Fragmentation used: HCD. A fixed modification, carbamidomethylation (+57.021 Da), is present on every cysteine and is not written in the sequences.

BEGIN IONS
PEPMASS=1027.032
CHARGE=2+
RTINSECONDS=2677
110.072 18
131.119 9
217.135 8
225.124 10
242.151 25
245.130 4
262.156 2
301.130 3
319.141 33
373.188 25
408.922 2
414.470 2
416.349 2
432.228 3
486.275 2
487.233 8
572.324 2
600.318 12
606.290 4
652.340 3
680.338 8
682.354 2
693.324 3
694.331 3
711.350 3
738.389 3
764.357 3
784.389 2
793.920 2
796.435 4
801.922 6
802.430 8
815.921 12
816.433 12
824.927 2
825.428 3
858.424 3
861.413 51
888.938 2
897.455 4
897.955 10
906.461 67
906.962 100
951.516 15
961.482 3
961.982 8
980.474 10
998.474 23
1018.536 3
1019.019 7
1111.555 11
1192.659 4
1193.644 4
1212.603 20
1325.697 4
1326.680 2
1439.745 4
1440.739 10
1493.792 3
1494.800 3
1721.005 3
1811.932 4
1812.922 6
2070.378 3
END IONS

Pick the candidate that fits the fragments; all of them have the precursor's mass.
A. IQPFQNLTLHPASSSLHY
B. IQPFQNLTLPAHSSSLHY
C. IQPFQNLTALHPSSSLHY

Best fit: A
Count the b and y ions that match: 17 for A, 14 for B and 13 for C.

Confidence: 99%
Interpreted peaks:
mz,ion
110.072,immonium H
217.135,int(PF-CO)
225.124,b2-NH3+
242.151,b2+
245.130,int(PF)
301.130,y2-H2O+
319.141,y2+
373.188,int(QPF)
432.228,y3+
486.275,b4+
487.233,int(PFQN)
600.318,int(PFQNL)
606.290,y5+
693.324,y6+
711.350,b6-NH3+
764.357,y7+
784.389,y14++
802.430,b15-H2O++
861.413,y8+
897.455,y16-H2O++
897.955,y16-NH3++
906.461,y16++
906.962,y16++ M+1
961.482,y17-H2O++
961.982,y17-NH3++
980.474,y9-H2O+
998.474,y9+
1111.555,y10+
1192.659,b10+
1212.603,y11+
1325.697,y12+
1439.745,y13+
1811.932,y16+
1812.922,y16+ M+1